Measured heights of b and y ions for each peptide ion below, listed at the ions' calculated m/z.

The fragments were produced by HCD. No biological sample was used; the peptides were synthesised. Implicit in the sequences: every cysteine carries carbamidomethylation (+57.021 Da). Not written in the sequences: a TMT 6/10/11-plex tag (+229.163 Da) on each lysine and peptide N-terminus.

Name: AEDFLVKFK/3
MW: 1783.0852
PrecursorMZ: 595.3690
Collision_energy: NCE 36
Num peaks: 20
301.207 19 b1
376.276 31 y1
430.250 19 b2
440.805 22 y3++
490.339 21 y4++
523.344 43 y2
545.277 94 b3
546.881 13 y5++
620.415 100 y6++
631.381 32 b7++
677.929 20 y7++
692.345 29 b4
704.916 15 b8++
742.450 28 y8++
880.602 22 y3
904.498 24 b6
979.670 12 y4
1092.755 5 y5
1239.823 2 y6
1261.756 2 b7

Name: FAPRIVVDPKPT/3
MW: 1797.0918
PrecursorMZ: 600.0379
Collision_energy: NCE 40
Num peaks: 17
217.118 20 y2
351.218 18 b4++
377.239 9 b1
407.760 3 b5++
448.276 20 b2
457.295 5 b6++
506.829 5 b7++
564.342 100 b8++
574.376 4 y3
612.869 2 b9++
627.393 2 y9++
671.429 51 y4
675.919 1 y10++
786.456 2 y5
791.498 2 b10++
1012.651 1 b7
1127.677 14 b8

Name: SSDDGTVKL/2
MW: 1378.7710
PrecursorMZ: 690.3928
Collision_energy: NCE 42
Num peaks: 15
317.202 33 b1
404.234 15 b2
489.360 65 y2
519.261 69 b3
588.428 21 y3
624.845 21 b8++
634.288 100 b4
689.476 8 y4
691.310 16 b5
746.497 54 y5
792.357 46 b6
861.524 21 y6
891.426 33 b7
976.551 5 y7
1063.583 12 y8